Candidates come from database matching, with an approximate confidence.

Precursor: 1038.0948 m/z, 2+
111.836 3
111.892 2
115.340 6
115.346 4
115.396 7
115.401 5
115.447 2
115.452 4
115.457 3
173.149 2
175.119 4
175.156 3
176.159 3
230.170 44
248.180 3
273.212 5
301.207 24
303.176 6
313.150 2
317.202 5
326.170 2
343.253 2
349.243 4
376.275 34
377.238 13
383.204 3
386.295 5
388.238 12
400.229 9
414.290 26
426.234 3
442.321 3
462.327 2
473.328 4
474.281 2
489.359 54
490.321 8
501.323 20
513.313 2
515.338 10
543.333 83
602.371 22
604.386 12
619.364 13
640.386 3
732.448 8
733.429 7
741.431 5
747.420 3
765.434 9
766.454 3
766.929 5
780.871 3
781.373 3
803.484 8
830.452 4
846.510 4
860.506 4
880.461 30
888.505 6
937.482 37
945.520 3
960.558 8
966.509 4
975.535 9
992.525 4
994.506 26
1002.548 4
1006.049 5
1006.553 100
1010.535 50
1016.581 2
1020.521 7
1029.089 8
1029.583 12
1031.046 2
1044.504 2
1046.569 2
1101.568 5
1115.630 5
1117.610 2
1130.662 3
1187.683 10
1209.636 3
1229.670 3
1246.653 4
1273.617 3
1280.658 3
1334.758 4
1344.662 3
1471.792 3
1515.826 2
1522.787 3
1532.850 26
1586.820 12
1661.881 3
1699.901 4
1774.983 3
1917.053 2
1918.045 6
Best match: [+229.1629]-ALEPTFGGINLEDIK[+229.1629] (99%)
Error: +1.7 ppm | Explained intensity: 45% | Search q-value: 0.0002 | Residues the ladder does not order: none
Fragment ions:
376.275  y1 +K[+229.1629]
489.359  y2 +I
604.386  y3 +D
733.429  y4 +E
846.510  y5 +L
960.558  y6 +N
1130.662  y8 +GI
1187.683  y9 +G
1334.758  y10 +F
1532.850  y12 +PT
766.929  y12²⁺
1661.881  y13 +E
1774.983  y14 +L
301.207  b1 +[+229.1629]-A
414.290  b2 +L
543.333  b3 +E
640.386  b4 +P
741.431  b5 +T
888.505  b6 +F
945.520  b7 +G
1002.548  b8 +G
1115.630  b9 +I
1229.670  b10 +N
1471.792  b12 +LE
1586.820  b13 +D
1699.901  b14 +I
1515.826  y12-NH3
273.212  a1
386.295  a2
515.338  a3
1029.089  p-H2O²⁺
1029.583  p-NH3²⁺
230.170  whole tag
Likely also present: [+229.1629]-FIELAGDAAEGLM[+15.9949]LPAGR, charge 2, m/z 1038.56; its peaks: y1 175.119, y3 303.176, y4 400.229, b2 490.321, y5 513.313, b3 619.364, b4 732.448, b5 803.484, y8 830.452, b6 860.506, b7 975.535, b8 1046.569, y11 1101.568, b9 1117.610, b10 1246.653, y13 1273.617, y14 1344.662

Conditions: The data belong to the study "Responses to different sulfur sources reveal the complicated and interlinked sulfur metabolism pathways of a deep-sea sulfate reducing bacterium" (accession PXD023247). The biological source of the sample is Oceanidesulfovibrio marinus. Sample details: run type: fraction series; strain: CS1; material: cells. The proteins were cleaved with trypsin. Spectra were recorded on Q Exactive Plus using HCD fragmentation.